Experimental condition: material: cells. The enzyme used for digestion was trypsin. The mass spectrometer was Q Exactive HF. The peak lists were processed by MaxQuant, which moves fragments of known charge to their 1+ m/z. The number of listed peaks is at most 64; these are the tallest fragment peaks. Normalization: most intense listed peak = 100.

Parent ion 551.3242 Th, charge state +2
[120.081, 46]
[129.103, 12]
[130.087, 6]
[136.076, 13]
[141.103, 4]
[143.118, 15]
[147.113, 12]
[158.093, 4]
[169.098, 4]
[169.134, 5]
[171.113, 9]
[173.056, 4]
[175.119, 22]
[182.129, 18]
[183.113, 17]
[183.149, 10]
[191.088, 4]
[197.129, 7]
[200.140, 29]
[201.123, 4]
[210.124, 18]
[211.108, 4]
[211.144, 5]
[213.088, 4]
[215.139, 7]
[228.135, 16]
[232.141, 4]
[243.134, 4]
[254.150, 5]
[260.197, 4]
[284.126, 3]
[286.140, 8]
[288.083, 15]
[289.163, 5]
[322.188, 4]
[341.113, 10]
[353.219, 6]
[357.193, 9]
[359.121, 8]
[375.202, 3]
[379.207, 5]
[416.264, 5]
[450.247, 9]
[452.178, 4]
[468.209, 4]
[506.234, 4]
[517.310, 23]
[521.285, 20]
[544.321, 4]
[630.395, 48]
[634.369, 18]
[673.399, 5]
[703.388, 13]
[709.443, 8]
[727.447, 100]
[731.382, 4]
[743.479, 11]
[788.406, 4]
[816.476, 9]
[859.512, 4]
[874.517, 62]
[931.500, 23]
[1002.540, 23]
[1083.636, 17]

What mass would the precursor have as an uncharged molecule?
1100.634 Da = 2 × (m/z − 1.00728).

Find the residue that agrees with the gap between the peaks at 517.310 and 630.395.
The distance between the peaks is 113.085, which fits the residue mass of leucine or isoleucine (L/I), 113.084.

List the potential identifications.
QVFPLTALGR, probability 0.99

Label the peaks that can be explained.
imm. F (120.081), int LG-CO (143.118), y1-NH3 (158.093), int LG (171.113), y1 (175.119), int PL-CO (183.149), int LT-H2O (197.129), a2 (200.140), b2-H2O (210.124), b2-NH3 (211.108), int PL (211.144), int LT (215.139), b2 (228.135), y2 (232.141), b3-H2O (357.193), b3 (375.202), y4 (416.264), y5 (517.310), y6 (630.395), y7-H2O (709.443), y7 (727.447), y8 (874.517)

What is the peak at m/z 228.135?
m/z 228.135 is b2: the first 2 residues (QV), charge 1+.

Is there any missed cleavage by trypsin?
None were missed.